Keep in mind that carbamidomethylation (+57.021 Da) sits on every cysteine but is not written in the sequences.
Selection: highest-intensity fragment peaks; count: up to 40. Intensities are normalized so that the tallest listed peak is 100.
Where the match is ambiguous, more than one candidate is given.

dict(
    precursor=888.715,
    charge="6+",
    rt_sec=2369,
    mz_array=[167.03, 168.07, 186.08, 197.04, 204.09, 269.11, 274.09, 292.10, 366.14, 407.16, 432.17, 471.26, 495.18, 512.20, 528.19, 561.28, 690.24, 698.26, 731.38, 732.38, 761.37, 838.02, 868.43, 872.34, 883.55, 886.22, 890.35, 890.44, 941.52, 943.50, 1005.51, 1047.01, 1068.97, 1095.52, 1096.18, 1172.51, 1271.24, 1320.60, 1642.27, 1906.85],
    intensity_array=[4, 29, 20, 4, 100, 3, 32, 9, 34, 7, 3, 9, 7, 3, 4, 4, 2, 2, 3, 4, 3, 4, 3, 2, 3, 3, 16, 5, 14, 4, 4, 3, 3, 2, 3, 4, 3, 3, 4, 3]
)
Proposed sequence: unassigned
Measured neutral mass: 5326.246 Da

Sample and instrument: Cleavage enzyme: trypsin. Note that fragmentation was by HCD.